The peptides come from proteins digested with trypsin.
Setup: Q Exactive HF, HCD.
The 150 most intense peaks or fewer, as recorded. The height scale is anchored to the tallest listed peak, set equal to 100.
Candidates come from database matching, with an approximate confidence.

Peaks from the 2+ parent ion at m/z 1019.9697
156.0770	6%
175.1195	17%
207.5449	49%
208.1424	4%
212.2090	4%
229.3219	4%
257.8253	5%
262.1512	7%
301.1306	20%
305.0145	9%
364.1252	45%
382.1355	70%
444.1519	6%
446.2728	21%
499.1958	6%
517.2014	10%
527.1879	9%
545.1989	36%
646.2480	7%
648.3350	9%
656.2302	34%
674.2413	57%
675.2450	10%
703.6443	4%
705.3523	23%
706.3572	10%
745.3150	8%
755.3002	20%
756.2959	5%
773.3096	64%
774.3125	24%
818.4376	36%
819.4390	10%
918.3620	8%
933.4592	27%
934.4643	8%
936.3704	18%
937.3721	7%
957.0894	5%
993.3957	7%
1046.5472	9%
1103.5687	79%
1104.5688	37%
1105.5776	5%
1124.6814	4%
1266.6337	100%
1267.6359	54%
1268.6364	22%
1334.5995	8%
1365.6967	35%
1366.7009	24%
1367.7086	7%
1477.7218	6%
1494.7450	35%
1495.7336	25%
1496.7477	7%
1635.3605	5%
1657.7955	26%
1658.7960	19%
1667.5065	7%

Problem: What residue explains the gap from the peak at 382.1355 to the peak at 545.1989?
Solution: The residue mass of tyrosine (Y) is 163.0633, which matches the gap of 163.0634.

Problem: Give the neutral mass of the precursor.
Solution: Using (m/z − 1.00728) × 2, the mass is 2037.925 Da.

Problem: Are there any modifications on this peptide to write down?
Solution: Negative.

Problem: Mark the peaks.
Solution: 175.1195 -> y1 +R, 262.1512 -> y2 +S, 446.2728 -> y4 +AI, 648.3350 -> y6 +SD, 705.3523 -> y7 +G, 818.4376 -> y8 +I, 933.4592 -> y9 +D, 1046.5472 -> y10 +L, 1103.5687 -> y11 +G, 1266.6337 -> y12 +Y, 1365.6967 -> y13 +V, 1494.7450 -> y14 +E, 1657.7955 -> y15 +Y, 382.1355 -> b3 +EDH, 545.1989 -> b4 +Y, 674.2413 -> b5 +E, 773.3096 -> b6 +V, 936.3704 -> b7 +Y, 993.3957 -> b8 +G, 1334.5995 -> b11 +LDI, 1477.7218 -> y14-NH3, 364.1252 -> b3-H2O, 527.1879 -> b4-H2O, 656.2302 -> b5-H2O, 755.3002 -> b6-H2O, 918.3620 -> b7-H2O, 517.2014 -> a4, 646.2480 -> a5, 745.3150 -> a6, 301.1306 -> internal-HY, 675.2450 -> b5 isotope, 706.3572 -> y7 isotope, 774.3125 -> b6 isotope, 819.4390 -> y8 isotope, 934.4643 -> y9 isotope, 937.3721 -> b7 isotope, 1104.5688 -> y11 isotope, 1105.5776 -> y11 2nd isotope, 1267.6359 -> y12 isotope, 1268.6364 -> y12 2nd isotope, 1366.7009 -> y13 isotope, 1367.7086 -> y13 2nd isotope, 1658.7960 -> y15 isotope

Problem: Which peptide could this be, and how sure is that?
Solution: {"EDHYEVYGLDIGSDAISR": "near certain, 99%"}